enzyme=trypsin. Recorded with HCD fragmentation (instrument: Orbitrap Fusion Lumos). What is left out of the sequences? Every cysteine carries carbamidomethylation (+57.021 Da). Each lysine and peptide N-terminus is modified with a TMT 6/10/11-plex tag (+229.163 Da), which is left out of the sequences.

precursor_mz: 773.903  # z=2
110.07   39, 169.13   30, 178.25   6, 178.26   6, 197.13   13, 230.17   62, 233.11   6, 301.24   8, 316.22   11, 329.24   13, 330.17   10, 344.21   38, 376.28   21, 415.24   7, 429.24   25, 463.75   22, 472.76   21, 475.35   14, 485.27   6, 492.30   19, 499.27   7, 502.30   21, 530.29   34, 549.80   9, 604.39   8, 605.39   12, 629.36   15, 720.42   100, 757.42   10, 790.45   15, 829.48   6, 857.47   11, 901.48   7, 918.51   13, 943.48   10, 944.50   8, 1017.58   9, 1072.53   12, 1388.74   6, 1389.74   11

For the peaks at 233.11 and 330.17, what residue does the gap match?
That is a gap of 97.06, so it matches proline (P) (residue mass 97.05).

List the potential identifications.
VYLDHSATTPVD
Chance of being right: 99%

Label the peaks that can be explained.
233.11 (y_2) | 330.17 (y_3) | 329.24 (b_1) | 492.30 (b_2) | 605.39 (b_3) | 720.42 (b_4) | 857.47 (b_5) | 944.50 (b_6) | 472.76 (b_6^2) | 463.75 (b_6-H2O^2) | 499.27 (b_7-H2O^2) | 549.80 (b_8-H2O^2) | 301.24 (a_1) | 829.48 (a_5) | 169.13 (PV-CO internal) | 197.13 (PV internal) | 110.07 (imm(H)) | 230.17 (intact tag)

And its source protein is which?
Cysteine desulfurase IscS (iscS, B8FQR1), residues 4 to 15.

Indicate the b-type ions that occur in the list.
b1, b2, b3, b4, b5 and b6.